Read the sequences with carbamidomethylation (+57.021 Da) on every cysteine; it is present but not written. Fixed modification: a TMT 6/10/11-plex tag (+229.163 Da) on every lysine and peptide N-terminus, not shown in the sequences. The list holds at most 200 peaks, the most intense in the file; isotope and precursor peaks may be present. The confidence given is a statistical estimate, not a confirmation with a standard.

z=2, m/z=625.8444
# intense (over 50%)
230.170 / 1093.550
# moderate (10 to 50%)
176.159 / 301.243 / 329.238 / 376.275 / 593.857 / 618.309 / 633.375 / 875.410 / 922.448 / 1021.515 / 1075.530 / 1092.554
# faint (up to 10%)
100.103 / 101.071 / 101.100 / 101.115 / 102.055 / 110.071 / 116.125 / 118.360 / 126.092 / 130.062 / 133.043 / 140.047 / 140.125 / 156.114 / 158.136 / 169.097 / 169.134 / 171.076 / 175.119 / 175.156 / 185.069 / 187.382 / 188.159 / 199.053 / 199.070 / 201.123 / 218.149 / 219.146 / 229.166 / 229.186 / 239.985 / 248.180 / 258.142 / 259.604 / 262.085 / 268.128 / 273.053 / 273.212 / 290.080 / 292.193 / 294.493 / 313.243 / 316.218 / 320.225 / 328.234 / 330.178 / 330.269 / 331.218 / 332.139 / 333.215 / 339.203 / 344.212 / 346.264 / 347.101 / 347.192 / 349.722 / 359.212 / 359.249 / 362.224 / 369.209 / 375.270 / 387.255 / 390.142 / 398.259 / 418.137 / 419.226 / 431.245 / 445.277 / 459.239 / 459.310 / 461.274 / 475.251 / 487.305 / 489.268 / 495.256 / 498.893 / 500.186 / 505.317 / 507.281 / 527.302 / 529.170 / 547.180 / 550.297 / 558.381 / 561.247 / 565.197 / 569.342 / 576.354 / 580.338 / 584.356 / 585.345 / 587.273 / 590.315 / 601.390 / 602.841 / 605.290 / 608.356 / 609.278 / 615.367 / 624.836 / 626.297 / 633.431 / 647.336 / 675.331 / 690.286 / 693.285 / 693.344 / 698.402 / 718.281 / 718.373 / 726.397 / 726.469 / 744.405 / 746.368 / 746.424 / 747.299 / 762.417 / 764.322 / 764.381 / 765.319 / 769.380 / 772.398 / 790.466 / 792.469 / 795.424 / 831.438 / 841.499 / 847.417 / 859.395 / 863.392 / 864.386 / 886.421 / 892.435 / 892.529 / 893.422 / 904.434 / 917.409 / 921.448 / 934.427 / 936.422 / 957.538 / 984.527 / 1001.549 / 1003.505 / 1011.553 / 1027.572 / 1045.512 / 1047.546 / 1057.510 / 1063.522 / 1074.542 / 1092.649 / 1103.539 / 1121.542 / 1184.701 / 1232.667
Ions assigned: 376.275 [y(1) +K] | 505.317 [y(2) +E] | 576.354 [y(3) +A] | 633.375 [y(4) +G] | 762.417 [y(5) +E] | 922.448 [y(6) +C] | 329.238 [b(1) +V] | 489.268 [b(2) +C] | 618.309 [b(3) +E] | 675.331 [b(4) +G] | 746.368 [b(5) +A] | 875.410 [b(6) +E] | 359.249 [y(1)-17] | 487.305 [y(2)-18] | 615.367 [y(4)-18] | 744.405 [y(5)-18] | 904.434 [y(6)-18] | 301.243 [a(1)] | 461.274 [a(2)] | 590.315 [a(3)] | 647.336 [a(4)] | 718.373 [a(5)] | 847.417 [a(6)] | 347.101 [internal CEG] | 418.137 [internal CEGA] | 102.055 [Imm-E] | 133.043 [Imm-C(cam)] | 230.170 [intact tag]
Proposed sequence: VCEGAEK (0.99)
PTMs: only the fixed ones
Calculated mass: 1249.6742 Da
Precursor mass error: +0.0 ppm
Matched intensity: 48%
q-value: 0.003
Taxon: Nematostella vectensis

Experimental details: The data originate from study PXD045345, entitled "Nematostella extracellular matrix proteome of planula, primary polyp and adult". The sample was taken from Nematostella vectensis. Sample conditions: material: decellularized mesoglea (extracellular matrix). Proteins were proteolysed with trypsin. Mass spectrometer used: Q Exactive.